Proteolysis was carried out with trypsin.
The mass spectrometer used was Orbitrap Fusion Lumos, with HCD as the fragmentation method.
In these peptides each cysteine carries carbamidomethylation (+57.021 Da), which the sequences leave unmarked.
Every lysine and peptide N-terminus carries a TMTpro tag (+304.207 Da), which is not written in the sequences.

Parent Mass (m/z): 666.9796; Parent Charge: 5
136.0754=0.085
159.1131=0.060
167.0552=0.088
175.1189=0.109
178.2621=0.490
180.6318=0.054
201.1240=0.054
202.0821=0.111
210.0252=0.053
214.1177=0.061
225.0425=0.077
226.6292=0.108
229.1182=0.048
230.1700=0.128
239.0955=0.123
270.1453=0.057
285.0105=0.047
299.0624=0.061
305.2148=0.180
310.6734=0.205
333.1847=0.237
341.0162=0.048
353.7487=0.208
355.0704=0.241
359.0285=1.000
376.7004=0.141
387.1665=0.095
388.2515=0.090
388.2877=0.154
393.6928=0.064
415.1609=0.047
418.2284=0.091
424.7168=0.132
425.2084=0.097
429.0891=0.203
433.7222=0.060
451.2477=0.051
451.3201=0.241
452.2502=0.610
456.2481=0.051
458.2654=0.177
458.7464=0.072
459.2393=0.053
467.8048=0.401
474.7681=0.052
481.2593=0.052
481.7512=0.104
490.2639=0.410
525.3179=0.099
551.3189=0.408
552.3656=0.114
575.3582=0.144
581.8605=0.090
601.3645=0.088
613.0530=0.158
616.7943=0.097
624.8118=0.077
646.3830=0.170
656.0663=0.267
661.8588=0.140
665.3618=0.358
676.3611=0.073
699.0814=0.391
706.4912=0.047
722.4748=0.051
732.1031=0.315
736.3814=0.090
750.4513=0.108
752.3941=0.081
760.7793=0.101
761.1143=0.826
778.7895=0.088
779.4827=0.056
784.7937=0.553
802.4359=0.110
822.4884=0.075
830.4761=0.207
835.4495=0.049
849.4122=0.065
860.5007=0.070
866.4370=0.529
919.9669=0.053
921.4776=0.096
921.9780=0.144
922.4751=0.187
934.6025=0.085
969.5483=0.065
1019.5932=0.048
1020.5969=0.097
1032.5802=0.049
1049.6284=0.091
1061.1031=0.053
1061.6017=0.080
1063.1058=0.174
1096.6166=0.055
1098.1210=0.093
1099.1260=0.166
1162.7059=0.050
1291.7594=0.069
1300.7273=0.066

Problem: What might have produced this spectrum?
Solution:
* M[+15.9949]VNSNLASVEELKEIDVEVRK (0.99)

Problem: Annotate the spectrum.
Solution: y14 3+ 761.1143, b1 452.2502, y15 3+ 784.7937, b5 866.4370, b2 551.3189, y5 2+ 467.8048, y12 3+ 699.0814, b3 665.3618, y13 3+ 732.1031, y11 3+ 656.0663, y1 451.3201, y3 2+ 353.7487, tag ion 305.2148, y8 2+ 646.3830, y10 3+ 613.0530, y9 3+ 575.3582, int. NS 202.0821, b5-CH4SO 802.4359, y6 2+ 525.3179, y6 1049.6284, y7 2+ 581.8605, b3-CH4SO 601.3645, y5 934.6025, b4 752.3941, y16 3+ 822.4884, y17 3+ 860.5007, y8 1291.7594, b5-NH3 849.4122, int. VN 214.1177, int. VE-CO 201.1240, y7 1162.7059, int. VE 229.1182, y3 706.4912

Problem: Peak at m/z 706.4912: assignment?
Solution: The peak at m/z 706.4912 is assigned to y3, which represents the last 3 residues (VRK), charge 1+.

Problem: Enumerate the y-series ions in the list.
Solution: y1, y3, y5, y6, y7, y8, y9, y10, y11, y12, y13, y14, y15, y16 and y17.

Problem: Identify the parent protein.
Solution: Pyruvate dehydrogenase E1 component subunit alpha, somatic form, mitochondrial (Pdha1, P35486), residues 324 to 344.